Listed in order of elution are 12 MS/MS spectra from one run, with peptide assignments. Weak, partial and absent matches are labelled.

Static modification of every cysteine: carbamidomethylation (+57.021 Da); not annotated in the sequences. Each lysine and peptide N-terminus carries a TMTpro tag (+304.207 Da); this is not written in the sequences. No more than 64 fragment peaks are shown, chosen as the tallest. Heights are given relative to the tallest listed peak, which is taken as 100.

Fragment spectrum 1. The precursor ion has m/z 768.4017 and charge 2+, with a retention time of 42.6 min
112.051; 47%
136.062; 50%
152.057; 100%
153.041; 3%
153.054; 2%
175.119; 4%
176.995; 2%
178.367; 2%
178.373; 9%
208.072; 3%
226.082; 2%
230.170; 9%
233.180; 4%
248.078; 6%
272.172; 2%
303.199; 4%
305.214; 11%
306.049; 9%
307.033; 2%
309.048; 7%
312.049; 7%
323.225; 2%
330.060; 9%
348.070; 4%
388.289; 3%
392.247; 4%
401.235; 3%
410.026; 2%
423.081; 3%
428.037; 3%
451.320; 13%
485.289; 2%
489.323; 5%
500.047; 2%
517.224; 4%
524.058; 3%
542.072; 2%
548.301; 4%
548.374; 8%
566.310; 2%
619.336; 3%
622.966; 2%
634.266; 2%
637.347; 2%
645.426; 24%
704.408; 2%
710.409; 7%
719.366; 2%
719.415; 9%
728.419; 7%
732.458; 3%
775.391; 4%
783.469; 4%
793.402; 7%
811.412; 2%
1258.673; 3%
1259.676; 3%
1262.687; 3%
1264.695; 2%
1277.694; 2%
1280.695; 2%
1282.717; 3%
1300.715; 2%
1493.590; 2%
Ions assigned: y1 +K = 451.320, y2 +P = 548.374, y3 +P = 645.426, y4 +S = 732.458, b1 +S = 392.247, b3 +SS = 566.310, b4 +A = 637.347, b3-H2O = 548.301, b4-H2O = 619.336, b6-H3PO4 = 793.402, prec-H3PO4^2 = 719.415, whole tag = 305.214
Proposed sequence: SSSAS[+79.9663]SPPK 85%; else SSSASS[+79.9663]PPK 10%
Calculated mass: 1534.7889 Da
Cleavages seen: 7 of 8
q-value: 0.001

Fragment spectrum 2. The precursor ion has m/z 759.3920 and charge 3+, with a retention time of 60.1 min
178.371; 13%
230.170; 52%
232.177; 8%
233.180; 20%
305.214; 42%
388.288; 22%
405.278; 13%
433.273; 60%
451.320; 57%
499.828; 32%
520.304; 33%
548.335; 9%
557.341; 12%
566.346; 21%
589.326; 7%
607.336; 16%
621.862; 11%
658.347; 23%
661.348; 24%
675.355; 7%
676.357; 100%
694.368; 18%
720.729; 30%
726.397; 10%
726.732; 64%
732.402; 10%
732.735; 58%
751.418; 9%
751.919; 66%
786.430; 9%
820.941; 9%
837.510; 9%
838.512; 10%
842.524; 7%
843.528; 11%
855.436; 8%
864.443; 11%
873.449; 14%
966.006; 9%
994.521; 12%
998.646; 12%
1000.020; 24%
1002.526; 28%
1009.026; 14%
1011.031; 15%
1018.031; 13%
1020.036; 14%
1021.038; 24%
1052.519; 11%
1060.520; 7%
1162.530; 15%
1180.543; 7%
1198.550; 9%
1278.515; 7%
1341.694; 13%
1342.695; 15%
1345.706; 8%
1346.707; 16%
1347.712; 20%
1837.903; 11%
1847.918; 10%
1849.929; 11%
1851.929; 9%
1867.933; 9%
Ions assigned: y1 +K = 451.320, y2 +D = 566.346, y3 +K = 998.646, y3^2 = 499.828, y4^2 +D = 557.341, y5^2 +E = 621.862, y7^2 +PY = 751.919, b1 +Q = 433.273, b2 +S = 520.304, b3 +S = 607.336, b8 = 1278.515, y2-H2O = 548.335, y8-H3PO4^2 = 786.430, b3-H2O = 589.326, b4-H3PO4 = 676.357, b8-H3PO4 = 1180.543, b10-H3PO4^2 = 864.443, a1 = 405.278, prec-H3PO4^3 = 726.732, PYEDKD internal = 1052.519, whole tag = 305.214
Proposed sequence: QSSS[+79.9663]PYEDKDK 99%
Calculated mass: 2275.1555 Da
Cleavages seen: 9 of 10
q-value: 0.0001

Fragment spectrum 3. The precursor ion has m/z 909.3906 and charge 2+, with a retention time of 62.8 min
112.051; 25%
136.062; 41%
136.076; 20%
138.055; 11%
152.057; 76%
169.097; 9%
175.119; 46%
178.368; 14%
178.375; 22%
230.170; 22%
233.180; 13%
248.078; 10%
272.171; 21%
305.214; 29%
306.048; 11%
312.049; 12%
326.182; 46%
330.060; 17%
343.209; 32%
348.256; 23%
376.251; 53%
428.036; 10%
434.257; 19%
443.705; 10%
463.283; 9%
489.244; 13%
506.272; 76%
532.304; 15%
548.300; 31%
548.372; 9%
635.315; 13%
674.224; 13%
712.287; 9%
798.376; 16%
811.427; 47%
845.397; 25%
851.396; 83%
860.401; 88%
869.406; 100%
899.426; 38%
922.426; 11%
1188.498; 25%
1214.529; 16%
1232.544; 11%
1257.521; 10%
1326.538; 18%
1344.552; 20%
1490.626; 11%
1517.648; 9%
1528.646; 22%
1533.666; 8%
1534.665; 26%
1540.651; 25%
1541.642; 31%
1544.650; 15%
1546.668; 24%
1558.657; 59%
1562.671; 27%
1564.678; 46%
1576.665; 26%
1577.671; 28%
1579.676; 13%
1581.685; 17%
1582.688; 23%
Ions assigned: y1 +R = 175.119, y3 +PA = 343.209, y4 +Y = 506.272, y5 +E = 635.315, y6 +Y = 798.376, y7 +T = 899.426, y9 +CE = 1188.498, b1 +A = 376.251, b2 +S = 463.283, y3-NH3 = 326.182, y4-NH3 = 489.244, y10-H3PO4 = 1257.521, y11-H3PO4 = 1344.552, b3-H3PO4 = 532.304, b6-H3PO4 = 922.426, b8-H3PO4 = 1214.529, a1 = 348.256, prec-H3PO4^2 = 860.401, immonium Y = 136.076, whole tag = 305.214
Proposed sequence: ASS[+79.9663]CETYEYPAR 99%
Calculated mass: 1816.7664 Da
Cleavages seen: 9 of 11
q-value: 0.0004

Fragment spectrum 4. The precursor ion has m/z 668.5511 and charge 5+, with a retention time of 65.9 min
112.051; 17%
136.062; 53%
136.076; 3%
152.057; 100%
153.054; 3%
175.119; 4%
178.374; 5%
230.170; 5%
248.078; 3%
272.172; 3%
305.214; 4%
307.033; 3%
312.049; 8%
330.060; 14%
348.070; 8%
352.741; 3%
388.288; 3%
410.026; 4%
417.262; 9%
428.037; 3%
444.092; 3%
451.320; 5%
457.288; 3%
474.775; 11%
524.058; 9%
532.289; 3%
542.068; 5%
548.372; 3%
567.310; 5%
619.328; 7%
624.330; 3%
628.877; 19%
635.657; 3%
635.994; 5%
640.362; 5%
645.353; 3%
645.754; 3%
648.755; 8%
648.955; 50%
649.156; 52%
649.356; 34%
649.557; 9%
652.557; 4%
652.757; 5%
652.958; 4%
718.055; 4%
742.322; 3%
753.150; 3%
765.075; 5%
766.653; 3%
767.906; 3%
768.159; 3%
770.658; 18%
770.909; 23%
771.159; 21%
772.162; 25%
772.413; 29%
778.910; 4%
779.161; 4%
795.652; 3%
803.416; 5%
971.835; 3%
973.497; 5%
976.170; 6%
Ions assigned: y1 +R = 175.119, y2 +P = 272.172, y3^2 +K = 352.741, y4^2 +E = 417.262, y5^2 +D = 474.775, y6^2 +D = 532.289, prec-H3PO4^5 = 648.955, whole tag = 305.214, prec-H3PO4^5 13C = 649.156, prec-H3PO4^5 13C2 = 649.356, prec-H3PO4^5 13C3 = 649.557
Proposed sequence: KSSSFSEEKGES[+79.9663]DDEKPR 30%; else KSS[+79.9663]SFSEEKGESDDEKPR 15%; else KSSS[+79.9663]FSEEKGESDDEKPR 15%; else KS[+79.9663]SSFSEEKGESDDEKPR 15%

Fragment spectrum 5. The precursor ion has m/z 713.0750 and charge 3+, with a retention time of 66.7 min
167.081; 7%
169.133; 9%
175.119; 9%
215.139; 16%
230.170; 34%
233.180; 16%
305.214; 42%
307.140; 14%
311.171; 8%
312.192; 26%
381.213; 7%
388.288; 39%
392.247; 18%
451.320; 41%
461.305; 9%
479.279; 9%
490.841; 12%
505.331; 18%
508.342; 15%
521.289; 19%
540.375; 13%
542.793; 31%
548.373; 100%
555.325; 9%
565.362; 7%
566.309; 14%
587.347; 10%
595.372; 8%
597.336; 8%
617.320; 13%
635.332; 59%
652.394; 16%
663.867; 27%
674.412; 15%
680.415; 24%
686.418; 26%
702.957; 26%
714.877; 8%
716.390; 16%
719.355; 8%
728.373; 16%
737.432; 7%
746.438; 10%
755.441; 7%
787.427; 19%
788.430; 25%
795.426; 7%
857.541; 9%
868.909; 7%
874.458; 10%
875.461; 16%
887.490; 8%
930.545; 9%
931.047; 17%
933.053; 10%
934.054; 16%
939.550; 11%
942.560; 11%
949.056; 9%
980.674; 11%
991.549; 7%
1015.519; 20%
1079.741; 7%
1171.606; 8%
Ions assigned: y1 +K = 451.320, y2 +P = 548.373, y3 +K = 980.674, y3^2 = 490.841, y4 +V = 1079.741, y4^2 = 540.375, y7^2 +PEV = 702.957, b1 +S = 392.247, b2 +S = 479.279, b3 +S = 566.309, b9^2 = 795.426, b4-H3PO4 = 635.332, b9-H3PO4^2 = 746.438, prec-H3PO4^3 = 680.415, PEVVK internal = 857.541, whole tag = 305.214
Proposed sequence: SSSS[+79.9663]PEVVKPK 98%
Calculated mass: 2136.2013 Da
Cleavages seen: 8 of 10
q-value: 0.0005

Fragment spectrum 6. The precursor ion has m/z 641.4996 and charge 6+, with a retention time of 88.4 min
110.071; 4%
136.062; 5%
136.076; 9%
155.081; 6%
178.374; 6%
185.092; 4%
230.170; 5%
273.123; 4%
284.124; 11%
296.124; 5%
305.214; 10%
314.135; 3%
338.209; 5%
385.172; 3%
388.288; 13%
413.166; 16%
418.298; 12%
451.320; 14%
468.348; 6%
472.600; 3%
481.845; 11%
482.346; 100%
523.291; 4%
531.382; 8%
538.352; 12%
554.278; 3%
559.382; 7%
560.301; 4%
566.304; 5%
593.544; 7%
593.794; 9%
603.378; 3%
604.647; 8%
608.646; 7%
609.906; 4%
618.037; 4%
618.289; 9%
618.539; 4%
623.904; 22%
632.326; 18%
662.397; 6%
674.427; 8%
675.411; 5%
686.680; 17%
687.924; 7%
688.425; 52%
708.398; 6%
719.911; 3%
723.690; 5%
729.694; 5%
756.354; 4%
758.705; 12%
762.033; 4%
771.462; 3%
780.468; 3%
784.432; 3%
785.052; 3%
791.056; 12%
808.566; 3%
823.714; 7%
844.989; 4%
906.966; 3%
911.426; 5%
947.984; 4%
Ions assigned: y1 +K = 451.320, y2 +S = 538.352, y3 +H = 675.411, y3^2 = 338.209, y6^2 +TKD = 662.397, y7^2 +D = 719.911, y8^2 +E = 784.432, y8^3 = 523.291, y9^3 +E = 566.304, y10^3 +D = 604.647, y15^3 = 823.714, b1 +L = 418.298, b2 +L = 531.382, b3^2 +K = 482.346, b5^2 +PG = 559.382, b6^2 +E = 623.904, b7^2 +E = 688.425, b9^2 +PS = 780.468, b10^2 +E = 844.989, y11-H2O^2 = 947.984, b9-H2O^2 = 771.462, PG internal = 155.081, PS internal = 185.092, PGE internal = 284.124, EPS-H2O internal = 296.124, EPS internal = 314.135, PGEE internal = 413.166, immonium H = 110.071, immonium Y = 136.076, whole tag = 305.214
Proposed sequence: LLKPGEEPSEY[+79.9663]TDEEDTKDHSK 65%; else LLKPGEEPSEYT[+79.9663]DEEDTKDHSK 30%

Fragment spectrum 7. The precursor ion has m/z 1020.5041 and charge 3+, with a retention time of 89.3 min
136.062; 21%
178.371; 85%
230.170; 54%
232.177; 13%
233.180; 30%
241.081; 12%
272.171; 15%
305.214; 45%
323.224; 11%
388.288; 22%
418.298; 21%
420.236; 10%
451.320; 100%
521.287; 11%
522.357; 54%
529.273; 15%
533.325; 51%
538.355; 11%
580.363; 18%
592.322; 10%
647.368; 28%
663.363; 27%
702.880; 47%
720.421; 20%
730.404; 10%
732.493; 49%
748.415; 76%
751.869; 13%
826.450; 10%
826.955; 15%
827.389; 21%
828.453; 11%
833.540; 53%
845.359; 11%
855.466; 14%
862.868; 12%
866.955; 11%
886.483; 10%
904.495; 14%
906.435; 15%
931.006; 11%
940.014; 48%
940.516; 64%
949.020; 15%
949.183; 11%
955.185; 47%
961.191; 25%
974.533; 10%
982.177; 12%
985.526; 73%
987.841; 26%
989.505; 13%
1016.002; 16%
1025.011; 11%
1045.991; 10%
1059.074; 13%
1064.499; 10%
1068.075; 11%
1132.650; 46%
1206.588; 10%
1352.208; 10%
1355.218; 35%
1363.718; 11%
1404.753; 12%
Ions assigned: y1 +K = 451.320, y2 +A = 522.357, y4 +PI = 732.493, y5 +T = 833.540, y8 +PSD = 1132.650, y11^2 +PTE = 730.404, b1 +L = 418.298, b2 +D = 533.325, b3 +N = 647.368, b4 +T = 748.415, y15-H3PO4^2 = 940.014, b7-H3PO4 = 985.526, b11-H3PO4^2 = 751.869, a4 = 720.421, prec-H3PO4^3 = 987.841, whole tag = 305.214, y15-H3PO4^2 13C = 940.516
Proposed sequence: LDNTPAS[+79.9663]PPRS[+79.9663]PTEPSDTPIAK 90%; else LDNTPAS[+79.9663]PPRSPT[+79.9663]EPSDTPIAK 5%
Calculated mass: 3058.4911 Da
Cleavages seen: 10 of 21

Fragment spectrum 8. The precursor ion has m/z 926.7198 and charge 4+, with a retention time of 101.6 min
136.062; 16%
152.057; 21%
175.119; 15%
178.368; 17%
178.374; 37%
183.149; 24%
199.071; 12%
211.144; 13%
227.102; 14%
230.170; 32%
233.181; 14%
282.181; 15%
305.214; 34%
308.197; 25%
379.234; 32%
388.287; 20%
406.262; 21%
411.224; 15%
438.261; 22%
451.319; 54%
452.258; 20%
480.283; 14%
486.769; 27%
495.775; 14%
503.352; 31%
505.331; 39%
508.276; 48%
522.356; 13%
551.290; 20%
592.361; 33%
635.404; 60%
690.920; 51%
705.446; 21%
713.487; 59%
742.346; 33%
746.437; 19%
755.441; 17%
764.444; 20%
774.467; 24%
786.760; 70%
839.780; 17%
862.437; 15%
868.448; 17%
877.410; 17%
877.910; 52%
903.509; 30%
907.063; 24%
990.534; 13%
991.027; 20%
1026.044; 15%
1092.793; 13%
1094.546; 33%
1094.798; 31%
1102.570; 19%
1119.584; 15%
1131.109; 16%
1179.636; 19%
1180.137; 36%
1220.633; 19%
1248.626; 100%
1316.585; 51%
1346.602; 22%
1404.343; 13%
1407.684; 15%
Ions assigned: y1 +K = 451.319, y3 +PS = 635.404, y4 +E = 764.444, y7^2 +PSK = 690.920, y8^2 +E = 755.441, y13^2 = 1026.044, y15^2 +PL = 1131.109, y16^2 +P = 1179.636, y16^3 = 786.760, b1 +T = 406.262, b2 +V = 505.331, b3 +S = 592.361, b4 +I = 705.446, b9 = 1346.602, y4-H2O = 746.437, b5-H3PO4 = 774.467, b6-H3PO4 = 903.509, b8-H3PO4 = 1119.584, b9-H3PO4 = 1248.626, PLA internal = 282.181, PPL internal = 308.197, PPLA internal = 379.234, PLAE internal = 411.224, PPLAE internal = 508.276, whole tag = 305.214, y16^2 13C = 1180.137
Proposed sequence: TVSIS[+79.9663]ESEEPPLAEPEDEPSKEPSK 95%
Calculated mass: 3702.8586 Da
Cleavages seen: 12 of 24
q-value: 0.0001

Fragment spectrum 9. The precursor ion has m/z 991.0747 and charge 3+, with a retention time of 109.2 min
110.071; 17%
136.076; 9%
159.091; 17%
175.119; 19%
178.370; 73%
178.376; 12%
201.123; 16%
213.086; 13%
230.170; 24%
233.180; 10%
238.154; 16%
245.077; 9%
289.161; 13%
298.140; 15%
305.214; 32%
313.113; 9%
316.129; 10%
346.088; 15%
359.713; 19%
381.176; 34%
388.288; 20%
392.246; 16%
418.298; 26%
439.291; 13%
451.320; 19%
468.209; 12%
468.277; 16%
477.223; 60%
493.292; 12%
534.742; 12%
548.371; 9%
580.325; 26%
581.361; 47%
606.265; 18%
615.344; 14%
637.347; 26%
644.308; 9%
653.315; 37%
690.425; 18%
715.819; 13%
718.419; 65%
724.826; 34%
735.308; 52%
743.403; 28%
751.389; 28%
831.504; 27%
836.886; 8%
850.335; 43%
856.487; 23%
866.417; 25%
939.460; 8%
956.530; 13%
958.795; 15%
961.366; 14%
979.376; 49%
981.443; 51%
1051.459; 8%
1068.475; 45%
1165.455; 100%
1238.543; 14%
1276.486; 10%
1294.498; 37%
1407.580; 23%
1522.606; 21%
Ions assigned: y1 +R = 175.119, y2 +N = 289.161, y4 +GM = 477.223, y5 +E = 606.265, y6 +E = 735.308, y7 +D = 850.335, y8 +E = 979.376, y9 +W = 1165.455, y10 +E = 1294.498, y11 +L = 1407.580, y12 +D = 1522.606, b1 +S = 392.246, b2 +T = 493.292, b3 +S = 580.325, b4 +G = 637.347, b5 +N = 751.389, b6 +D = 866.417, b7 +D = 981.443, b8 +S = 1068.475, y8-H2O = 961.366, y10-H2O = 1276.486, b10-H3PO4 = 1238.543, ED internal = 245.077, EW internal = 316.129, immonium W = 159.091, whole tag = 305.214
Proposed sequence: STSGNDDSTS[+79.9663]LDLEWEDEEGMNR 80%; else STSGNDDST[+79.9663]SLDLEWEDEEGMNR 15%

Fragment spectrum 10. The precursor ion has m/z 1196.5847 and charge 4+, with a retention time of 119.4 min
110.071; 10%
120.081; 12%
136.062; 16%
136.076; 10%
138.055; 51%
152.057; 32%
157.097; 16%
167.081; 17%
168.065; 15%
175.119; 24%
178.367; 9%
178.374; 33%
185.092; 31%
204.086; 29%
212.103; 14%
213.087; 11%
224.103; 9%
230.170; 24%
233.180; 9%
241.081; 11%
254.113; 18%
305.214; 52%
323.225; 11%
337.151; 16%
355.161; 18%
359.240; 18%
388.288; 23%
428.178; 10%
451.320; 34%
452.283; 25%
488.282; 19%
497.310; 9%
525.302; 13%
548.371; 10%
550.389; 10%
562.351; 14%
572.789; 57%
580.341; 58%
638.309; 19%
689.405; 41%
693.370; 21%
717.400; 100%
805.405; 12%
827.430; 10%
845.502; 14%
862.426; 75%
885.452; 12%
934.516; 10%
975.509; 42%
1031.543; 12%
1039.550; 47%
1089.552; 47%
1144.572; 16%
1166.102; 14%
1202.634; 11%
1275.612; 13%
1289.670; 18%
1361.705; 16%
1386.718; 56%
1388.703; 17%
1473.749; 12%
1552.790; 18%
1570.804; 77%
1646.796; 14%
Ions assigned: y1 +R = 175.119, y3 +AI = 359.240, y4 +E = 488.282, y7 +STE = 805.405, y8 +G = 862.426, y9 +L = 975.509, y10 +N = 1089.552, y11 +L = 1202.634, y12 +S = 1289.670, y13 +P = 1386.718, y14 +S = 1473.749, y15 +P = 1570.804, b1 +F = 452.283, b2 +Q = 580.341, b3 +H = 717.400, b7 = 1144.572, b7^2 = 572.789, b8 +M = 1275.612, b8^2 = 638.309, b9 +L = 1388.703, b12^2 +QEK = 1039.550, b12^3 = 693.370, y15-H2O = 1552.790, y16-H2O^2 = 827.430, b15-H3PO4^2 = 1166.102, b24-H2O^2 = 1646.796, a3 = 689.405, PS-CO internal = 157.097, PS-H2O internal = 167.081, PS internal = 185.092, PN internal = 212.103, PNTD internal = 428.178, PSLNL internal = 525.302, EK internal = 562.351, immonium H = 110.071, immonium F = 120.081, whole tag = 305.214
Proposed sequence: FQHPNTDMLQEKPSS[+79.9663]PSPMPSSTPSPSLNLGSTEEAIR 50%; else FQHPNTDMLQEKPSSPS[+79.9663]PMPSSTPSPSLNLGSTEEAIR 15%; else FQHPNTDMLQEKPSSPSPMPSST[+79.9663]PSPSLNLGSTEEAIR 10%; else FQHPNTDMLQEKPS[+79.9663]SPSPMPSSTPSPSLNLGSTEEAIR 10%

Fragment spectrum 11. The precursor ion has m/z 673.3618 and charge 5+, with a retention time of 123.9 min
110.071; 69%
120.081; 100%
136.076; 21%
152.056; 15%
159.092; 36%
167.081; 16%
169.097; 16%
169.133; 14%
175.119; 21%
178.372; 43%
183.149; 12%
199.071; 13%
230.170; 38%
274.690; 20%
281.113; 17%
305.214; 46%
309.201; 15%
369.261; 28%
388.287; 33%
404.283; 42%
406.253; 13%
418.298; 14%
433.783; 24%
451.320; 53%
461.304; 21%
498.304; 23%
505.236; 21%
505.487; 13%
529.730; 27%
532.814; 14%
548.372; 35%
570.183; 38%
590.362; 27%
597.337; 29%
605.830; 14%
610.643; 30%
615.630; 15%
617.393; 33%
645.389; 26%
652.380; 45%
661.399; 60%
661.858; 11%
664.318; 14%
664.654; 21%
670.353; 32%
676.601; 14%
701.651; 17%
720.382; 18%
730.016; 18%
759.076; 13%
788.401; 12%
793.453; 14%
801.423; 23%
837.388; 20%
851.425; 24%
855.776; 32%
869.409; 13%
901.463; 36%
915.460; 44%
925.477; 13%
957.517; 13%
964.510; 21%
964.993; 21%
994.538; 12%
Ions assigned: y1 +R = 175.119, y8^2 = 652.380, y17^3 = 801.423, y18^3 +Y = 855.776, y19^3 +H = 901.463, b1 +V = 404.283, b2 +W = 590.362, b3 +A = 661.399, b12^2 = 915.460, b12^3 = 610.643, b13^2 +V = 964.993, immonium H = 110.071, immonium Y = 136.076, immonium W = 159.092, whole tag = 305.214
Proposed sequence: VWAHYEERPVEEVMPVLEEKER 90%
Calculated mass: 3361.7626 Da
Cleavages seen: 9 of 21
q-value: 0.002

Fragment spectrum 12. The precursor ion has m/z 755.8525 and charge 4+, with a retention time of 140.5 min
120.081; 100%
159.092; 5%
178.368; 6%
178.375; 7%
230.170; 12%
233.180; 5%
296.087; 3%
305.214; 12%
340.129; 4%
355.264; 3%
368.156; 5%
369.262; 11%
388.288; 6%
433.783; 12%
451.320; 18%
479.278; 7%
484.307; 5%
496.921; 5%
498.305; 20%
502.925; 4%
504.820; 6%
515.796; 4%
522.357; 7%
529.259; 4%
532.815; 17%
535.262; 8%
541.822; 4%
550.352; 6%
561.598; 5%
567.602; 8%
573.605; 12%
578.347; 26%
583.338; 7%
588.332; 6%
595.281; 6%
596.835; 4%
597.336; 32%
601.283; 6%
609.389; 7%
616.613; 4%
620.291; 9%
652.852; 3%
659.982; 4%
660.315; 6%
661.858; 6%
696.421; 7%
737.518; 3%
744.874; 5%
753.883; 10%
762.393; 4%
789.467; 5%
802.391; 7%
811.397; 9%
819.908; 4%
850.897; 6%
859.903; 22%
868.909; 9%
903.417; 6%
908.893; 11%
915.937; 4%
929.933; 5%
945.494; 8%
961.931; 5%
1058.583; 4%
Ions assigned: y1 +K = 451.320, y2 +A = 522.357, y3 +S = 609.389, y4 +S = 696.421, b2 +SS = 479.278, b3 +V = 578.347, b8-H3PO4 = 945.494, b9-H3PO4 = 1058.583, a3 = 550.352, immonium F = 120.081, whole tag = 305.214
Proposed sequence: SSVPSGGS[+79.9663]LFGDDEDDDLFSSAK 50%; else SSVPS[+79.9663]GGSLFGDDEDDDLFSSAK 35%

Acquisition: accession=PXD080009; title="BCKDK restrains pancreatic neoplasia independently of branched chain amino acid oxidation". Species sampled: Mus musculus. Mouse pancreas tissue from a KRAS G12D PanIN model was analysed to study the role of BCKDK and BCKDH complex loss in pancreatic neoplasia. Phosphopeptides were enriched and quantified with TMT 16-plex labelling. Recorded for this sample: material: pancreas tissue; extract: phosphopeptide enrichment (Fe-NTA). The digesting enzyme was trypsin. Acquisition details: instrument Orbitrap Fusion Lumos, fragmentation HCD.